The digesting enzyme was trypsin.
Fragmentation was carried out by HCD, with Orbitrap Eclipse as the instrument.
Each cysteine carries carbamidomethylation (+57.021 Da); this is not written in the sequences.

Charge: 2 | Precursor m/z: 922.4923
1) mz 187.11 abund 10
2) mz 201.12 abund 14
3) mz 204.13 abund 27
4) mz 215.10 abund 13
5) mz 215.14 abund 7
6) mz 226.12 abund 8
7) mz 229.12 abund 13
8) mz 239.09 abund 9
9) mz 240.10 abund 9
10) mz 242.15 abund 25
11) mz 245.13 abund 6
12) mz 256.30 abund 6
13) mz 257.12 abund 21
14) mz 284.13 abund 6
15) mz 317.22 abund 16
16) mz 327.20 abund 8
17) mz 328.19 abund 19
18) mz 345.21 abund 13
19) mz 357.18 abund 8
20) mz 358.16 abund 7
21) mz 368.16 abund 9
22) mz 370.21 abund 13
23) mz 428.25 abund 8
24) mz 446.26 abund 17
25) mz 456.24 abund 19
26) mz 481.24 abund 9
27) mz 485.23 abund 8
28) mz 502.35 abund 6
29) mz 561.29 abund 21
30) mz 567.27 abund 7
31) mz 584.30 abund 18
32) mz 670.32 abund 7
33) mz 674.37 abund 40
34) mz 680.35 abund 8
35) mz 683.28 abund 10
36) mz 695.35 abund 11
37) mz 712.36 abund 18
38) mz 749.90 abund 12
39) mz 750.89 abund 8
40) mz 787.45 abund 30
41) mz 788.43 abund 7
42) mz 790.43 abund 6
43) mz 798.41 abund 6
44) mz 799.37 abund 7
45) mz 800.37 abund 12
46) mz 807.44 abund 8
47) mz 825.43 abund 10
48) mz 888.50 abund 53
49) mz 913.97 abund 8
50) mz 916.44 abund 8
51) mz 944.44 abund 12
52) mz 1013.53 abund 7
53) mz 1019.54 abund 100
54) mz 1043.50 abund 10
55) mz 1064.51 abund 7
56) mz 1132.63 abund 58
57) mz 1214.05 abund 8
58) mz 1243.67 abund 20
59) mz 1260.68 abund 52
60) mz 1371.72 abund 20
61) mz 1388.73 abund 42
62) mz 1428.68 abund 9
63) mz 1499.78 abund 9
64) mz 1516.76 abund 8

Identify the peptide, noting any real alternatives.
VDLQQQIMTILDELGK, high, 99%

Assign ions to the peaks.
204.13 [y2] | 317.22 [y3] | 446.26 [y4] | 561.29 [y5] | 674.37 [y6] | 787.45 [y7] | 888.50 [y8] | 1019.54 [y9] | 1132.63 [y10] | 1260.68 [y11] | 1388.73 [y12] | 215.10 [b2] | 328.19 [b3] | 456.24 [b4] | 584.30 [b5] | 712.36 [b6] | 428.25 [y4-H2O] | 1243.67 [y11-NH3] | 1371.72 [y12-NH3] | 1499.78 [y13-NH3] | 749.90 [y13-H2O^2] | 567.27 [b5-NH3] | 807.44 [b7-H2O] | 187.11 [a2] | 913.97 [p-NH3^2] | 201.12 [internal DL-CO] | 215.14 [internal TI] | 229.12 [internal DL] | 242.15 [internal LQ] | 245.13 [internal IM] | 257.12 [internal QQ] | 357.18 [internal DLQ] | 358.16 [internal LDE] | 370.21 [internal LQQ] | 485.23 [internal DLQQ]

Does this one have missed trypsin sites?
Zero missed sites.